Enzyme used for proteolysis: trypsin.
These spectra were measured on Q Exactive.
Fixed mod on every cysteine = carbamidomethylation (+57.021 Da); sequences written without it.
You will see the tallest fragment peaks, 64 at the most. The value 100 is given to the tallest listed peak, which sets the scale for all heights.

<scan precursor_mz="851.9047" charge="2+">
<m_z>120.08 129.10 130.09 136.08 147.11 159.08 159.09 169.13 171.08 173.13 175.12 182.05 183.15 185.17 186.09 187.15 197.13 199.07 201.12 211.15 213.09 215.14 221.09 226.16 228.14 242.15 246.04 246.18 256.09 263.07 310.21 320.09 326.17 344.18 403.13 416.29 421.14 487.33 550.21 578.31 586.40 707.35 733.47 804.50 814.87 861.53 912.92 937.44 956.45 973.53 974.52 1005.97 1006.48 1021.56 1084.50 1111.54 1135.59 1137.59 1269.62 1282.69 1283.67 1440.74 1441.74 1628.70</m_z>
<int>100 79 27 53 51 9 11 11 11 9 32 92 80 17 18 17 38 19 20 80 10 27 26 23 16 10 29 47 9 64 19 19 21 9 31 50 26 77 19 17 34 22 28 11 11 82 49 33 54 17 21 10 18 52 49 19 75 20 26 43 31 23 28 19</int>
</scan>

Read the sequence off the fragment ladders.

Converting the precursor at m/z 851.9047 (2+) to neutral mass gives 1701.795 Da.

y series, read from the C-terminus, beginning at water plus a proton (19.018):
y1 147.11: +128.09 = K
y2 246.18: +99.07 = V
y4 416.29: +170.11 = a gap, perhaps A + V, or G + L/I
y5 487.33: +71.04 = A
y6 586.40: +99.07 = V
y7 733.47: +147.07 = F
y8 804.50: +71.03 = A
y9 861.53: +57.03 = G
y10 1021.56: +160.03 = C(+57.02)
y11 1135.59: +114.03 = N
y(n) 1440.74: +305.15 = a gap, not read here
What remains between the final y ion and the whole peptide (MH+)? 262.06 = a gap, perhaps D + M(+15.99), or M + M

Series: b; read from: N-terminus; start: a proton (1.007):
b2 263.07: +262.06 = a gap, perhaps D + M(+15.99), or M + M
b3 320.09: +57.02 = G
b4 421.14: +101.05 = T

Given the precursor mass, the b ion at 421.14 and the y ion at 1135.59 break bonds that are 147.08 apart: F

Sequence with mass gaps: [262.06]GTFNCGAFVA[170.11]VK.

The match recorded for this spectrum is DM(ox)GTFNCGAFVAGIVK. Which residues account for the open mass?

262.06 Da is DM(ox), whose residues add up to 262.062.
170.11 Da is GI, whose residues add up to 170.106.
Calculated mass 1701.785 Da; observed 1701.795 Da.

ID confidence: 99%
Annotated peaks: 147.11 is y1, 246.18 is y2, 416.29 is y4, 487.33 is y5, 586.40 is y6, 733.47 is y7, 804.50 is y8, 861.53 is y9, 1021.56 is y10, 1135.59 is y11, 1282.69 is y12, 1440.74 is y14, 263.07 is b2, 320.09 is b3, 421.14 is b4, 129.10 is y1-H2O, 130.09 is y1-NH3, 199.07 is b2-CH4SO, 256.09 is b3-CH4SO, 403.13 is b4-H2O, 550.21 is b5-H2O, 159.08 is int(GT), 228.14 is int(VAG), 242.15 is int(AGI), 120.08 is immonium F, 1441.74 is y14 iso1